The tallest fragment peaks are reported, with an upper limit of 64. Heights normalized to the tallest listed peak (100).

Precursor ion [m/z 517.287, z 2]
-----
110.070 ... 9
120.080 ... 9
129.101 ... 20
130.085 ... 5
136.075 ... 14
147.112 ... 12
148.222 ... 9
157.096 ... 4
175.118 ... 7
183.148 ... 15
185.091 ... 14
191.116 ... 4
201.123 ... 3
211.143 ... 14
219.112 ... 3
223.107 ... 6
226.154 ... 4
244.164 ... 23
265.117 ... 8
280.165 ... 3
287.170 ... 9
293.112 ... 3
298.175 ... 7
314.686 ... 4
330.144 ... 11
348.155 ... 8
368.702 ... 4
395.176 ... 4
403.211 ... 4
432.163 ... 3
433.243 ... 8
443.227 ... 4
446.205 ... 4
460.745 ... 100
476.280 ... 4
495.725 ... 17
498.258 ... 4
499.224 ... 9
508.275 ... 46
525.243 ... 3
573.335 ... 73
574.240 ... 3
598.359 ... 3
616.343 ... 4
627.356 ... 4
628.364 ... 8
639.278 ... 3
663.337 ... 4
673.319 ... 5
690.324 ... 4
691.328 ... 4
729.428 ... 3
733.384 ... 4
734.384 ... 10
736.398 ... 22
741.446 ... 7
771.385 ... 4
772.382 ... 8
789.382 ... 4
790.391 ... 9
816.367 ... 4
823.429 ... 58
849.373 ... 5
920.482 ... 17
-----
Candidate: LPSYPTLSR
Probability: 0.99
Other contenders: -
Modified residues: none
Monoisotopic mass: 1032.5604 Da
Share of listed intensity explained: 55%
Order taken from the database: T6-S8
Ions assigned: y1 (175.118), y4 (476.280), y5 (573.335), y5²⁺ (287.170), y6 (736.398), y6²⁺ (368.702), y7 (823.429), y8 (920.482), y8²⁺ (460.745), b2 (211.143), b3 (298.175), y7-H2O²⁺ (403.211), b3-H2O (280.165), b4-H2O (443.227), a2 (183.148), int(PS-CO) (157.096), int(PS) (185.091), int(LS) (201.123), int(PSY-H2O) (330.144), int(PSY) (348.155), Y immonium (136.075)

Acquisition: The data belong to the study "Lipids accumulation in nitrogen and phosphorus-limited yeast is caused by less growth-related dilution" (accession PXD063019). The study covers Yarrowia lipolytica and Rhodotorula toruloides. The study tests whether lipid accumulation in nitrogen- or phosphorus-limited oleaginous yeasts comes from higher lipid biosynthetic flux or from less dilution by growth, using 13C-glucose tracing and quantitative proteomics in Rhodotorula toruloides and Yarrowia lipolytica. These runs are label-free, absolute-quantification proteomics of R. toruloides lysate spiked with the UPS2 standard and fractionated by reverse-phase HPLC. Sample conditions: strain: IFO0880; material: cells; method: label-free data-dependent acquisition, Orbitrap Fusion Lumos. Enzyme used for proteolysis: trypsin. Fragmented by HCD.